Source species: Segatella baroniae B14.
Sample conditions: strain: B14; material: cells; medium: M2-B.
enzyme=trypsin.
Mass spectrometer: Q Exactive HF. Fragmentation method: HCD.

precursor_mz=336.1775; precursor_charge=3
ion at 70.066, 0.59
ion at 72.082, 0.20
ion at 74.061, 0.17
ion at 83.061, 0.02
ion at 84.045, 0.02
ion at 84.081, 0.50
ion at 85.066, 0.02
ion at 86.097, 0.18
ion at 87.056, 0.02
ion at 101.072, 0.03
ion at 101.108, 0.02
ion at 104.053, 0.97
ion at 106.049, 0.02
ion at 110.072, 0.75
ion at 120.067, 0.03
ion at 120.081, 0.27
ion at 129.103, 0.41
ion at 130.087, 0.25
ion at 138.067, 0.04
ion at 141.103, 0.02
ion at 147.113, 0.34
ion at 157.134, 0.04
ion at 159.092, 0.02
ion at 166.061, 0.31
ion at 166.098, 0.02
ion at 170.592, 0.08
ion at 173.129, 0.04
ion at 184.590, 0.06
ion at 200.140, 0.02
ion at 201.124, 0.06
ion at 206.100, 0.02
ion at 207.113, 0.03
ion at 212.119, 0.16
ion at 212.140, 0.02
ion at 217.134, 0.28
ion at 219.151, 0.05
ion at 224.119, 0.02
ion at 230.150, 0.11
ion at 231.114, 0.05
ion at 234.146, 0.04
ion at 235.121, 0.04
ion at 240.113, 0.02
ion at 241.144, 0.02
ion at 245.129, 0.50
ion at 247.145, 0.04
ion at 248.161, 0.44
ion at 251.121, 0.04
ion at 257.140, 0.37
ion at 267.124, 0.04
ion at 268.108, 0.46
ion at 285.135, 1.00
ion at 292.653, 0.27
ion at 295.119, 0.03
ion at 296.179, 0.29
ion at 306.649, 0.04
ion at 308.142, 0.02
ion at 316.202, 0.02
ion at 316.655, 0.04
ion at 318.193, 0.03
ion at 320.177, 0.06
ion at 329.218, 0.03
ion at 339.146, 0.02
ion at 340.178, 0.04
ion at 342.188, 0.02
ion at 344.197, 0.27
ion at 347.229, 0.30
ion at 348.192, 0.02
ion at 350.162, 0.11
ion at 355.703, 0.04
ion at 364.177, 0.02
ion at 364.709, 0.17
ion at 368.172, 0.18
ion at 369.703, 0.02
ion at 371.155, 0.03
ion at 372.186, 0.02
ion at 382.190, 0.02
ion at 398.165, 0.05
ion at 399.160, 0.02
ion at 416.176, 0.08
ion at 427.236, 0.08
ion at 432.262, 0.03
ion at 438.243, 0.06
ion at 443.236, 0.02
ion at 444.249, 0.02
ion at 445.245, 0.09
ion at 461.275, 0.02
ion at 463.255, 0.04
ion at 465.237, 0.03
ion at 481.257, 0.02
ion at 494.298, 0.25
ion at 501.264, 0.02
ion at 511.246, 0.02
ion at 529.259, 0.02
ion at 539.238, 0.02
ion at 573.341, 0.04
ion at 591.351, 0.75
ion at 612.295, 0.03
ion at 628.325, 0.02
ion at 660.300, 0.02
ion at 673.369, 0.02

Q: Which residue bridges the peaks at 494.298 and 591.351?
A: Taking the difference yields 97.053, in agreement with proline (P), residue mass 97.053.

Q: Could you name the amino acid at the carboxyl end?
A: The residue is lysine (K).

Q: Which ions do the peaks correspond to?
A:
- 285.135: int(FH)
- 104.053: imm(M)
- 591.351: y5
- 110.072: imm(H)
- 70.066: imm(P)
- 245.129: int(PF)
- 84.081: imm(K-NH3)
- 248.161: y2
- 129.103: y1-H2O
- 257.140: int(FH-CO)
- 147.113: y1
- 347.229: y3
- 296.179: y5++
- 217.134: int(PF-CO)
- 344.197: int(PFV)
- 120.081: imm(F)
- 494.298: y4
- 130.087: y1-NH3
- 72.082: imm(V)
- 364.709: y6++
- 74.061: y1++
- 230.150: y2-H2O
- 445.245: int(PFVT)
- 416.176: b3
- 438.243: y7++
- 201.124: int(VT)
- 398.165: b3-H2O
- 219.151: int(FV-CO)
- 573.341: y5-H2O
- 251.121: a2
- 247.145: int(FV)
- 235.121: int(HP)
- 355.703: y6-H2O++
- 173.129: int(VT-CO)
- 329.218: y3-H2O
- 101.108: imm(K)
- 348.192: int(FVT)
- 382.190: int(FHP)
- 660.300: b5
- 529.259: int(FHPF)
- 481.257: int(HPFV)

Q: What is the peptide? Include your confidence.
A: MFHPFVTK
P(correct): 99%

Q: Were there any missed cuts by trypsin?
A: Missed cleavages: none.